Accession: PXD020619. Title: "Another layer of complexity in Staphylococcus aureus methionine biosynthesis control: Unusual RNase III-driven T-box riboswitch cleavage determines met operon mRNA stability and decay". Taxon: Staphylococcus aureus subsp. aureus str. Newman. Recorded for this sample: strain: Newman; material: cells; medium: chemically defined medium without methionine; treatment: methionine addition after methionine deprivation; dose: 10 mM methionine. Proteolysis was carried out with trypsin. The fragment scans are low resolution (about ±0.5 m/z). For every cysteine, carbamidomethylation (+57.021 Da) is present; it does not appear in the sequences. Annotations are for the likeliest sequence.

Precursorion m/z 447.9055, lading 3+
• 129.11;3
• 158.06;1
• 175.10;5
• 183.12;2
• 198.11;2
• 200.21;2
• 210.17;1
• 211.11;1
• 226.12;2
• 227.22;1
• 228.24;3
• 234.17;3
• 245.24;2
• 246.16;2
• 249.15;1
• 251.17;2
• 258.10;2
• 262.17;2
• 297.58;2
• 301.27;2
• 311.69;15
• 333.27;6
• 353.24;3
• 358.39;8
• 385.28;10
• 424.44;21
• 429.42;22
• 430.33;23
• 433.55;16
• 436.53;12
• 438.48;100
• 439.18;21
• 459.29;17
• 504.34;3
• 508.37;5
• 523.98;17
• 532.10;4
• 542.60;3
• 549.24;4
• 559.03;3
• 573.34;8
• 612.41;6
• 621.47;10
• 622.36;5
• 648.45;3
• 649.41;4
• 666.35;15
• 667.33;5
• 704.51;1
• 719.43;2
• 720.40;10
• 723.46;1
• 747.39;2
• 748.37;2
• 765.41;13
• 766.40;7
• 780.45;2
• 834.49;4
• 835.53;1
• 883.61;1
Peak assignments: 129.11 -> y1-H2O; 234.17 -> y2; 311.69 -> b5++; 385.28 -> b6++; 459.29 -> y4; 508.37 -> b4; 573.34 -> y5; 720.40 -> y6; 834.49 -> y7; 835.53 -> y7 isotope
Sequences that fit:
1) TRHLNFNPQSK 99%
PTMs: none
Chemical formula: C58H92N20O17
Calculated monoisotopic mass: 1340.6949 Da
Precursor mass error: -0.2 ppm
Intensity explained: 17%
Source protein: Transketolase (tkt, P66962)
Position in protein: 44-54
Species: Staphylococcus aureus
Precursor neutral mass: 1340.695 Da
Peptide ends: one end was not made by the enzyme